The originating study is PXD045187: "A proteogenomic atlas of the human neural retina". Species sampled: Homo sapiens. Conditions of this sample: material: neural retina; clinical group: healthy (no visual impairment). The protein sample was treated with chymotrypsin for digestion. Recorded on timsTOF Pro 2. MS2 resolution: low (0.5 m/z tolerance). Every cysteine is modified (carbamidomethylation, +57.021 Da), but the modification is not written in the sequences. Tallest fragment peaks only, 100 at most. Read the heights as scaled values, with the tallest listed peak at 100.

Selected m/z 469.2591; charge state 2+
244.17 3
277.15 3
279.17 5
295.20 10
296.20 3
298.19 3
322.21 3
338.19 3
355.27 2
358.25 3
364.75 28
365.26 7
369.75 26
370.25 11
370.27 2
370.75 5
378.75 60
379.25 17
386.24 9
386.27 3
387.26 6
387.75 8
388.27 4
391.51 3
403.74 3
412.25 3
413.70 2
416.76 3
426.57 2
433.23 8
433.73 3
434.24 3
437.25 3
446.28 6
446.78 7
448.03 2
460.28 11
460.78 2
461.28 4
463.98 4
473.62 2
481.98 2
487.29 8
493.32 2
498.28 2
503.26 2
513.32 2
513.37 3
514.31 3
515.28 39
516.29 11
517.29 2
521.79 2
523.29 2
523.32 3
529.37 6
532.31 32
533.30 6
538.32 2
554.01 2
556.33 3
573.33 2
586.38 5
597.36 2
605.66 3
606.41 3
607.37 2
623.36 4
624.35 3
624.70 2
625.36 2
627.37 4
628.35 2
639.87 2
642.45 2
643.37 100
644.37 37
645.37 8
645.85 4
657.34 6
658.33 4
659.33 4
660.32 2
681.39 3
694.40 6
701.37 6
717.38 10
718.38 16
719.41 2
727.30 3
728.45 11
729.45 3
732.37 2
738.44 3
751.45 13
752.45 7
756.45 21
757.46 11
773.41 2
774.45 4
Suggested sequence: SRAAEKLY
Reliability: 99%
Mods: none
Molecular formula: C41H68N12O13
Calculated mass: 936.5029 Da
Precursor error: +0.8 ppm
Matched intensity: 46%
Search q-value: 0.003
Protein: Signal recognition particle 9 kDa protein (SRP9, P49458)
Residues: 11-18
Taxon: Homo sapiens
Order not fixed by the main ion series: S1-R2
Annotation: b2 = 244.17 | y2 = 295.20 | b3-NH3 = 298.19 | b7(2+) = 378.75 | b4 = 386.24 | p-H2O(2+) = 460.28 | a5 = 487.29 | b5-NH3 = 498.28 | b5 = 515.28 | b5+i = 516.29 | y5 = 623.36 | b6 = 643.37 | b6+i = 644.37 | y6 = 694.40 | a7 = 728.45 | b7-H2O = 738.44 | b7 = 756.45 | b7+i = 757.46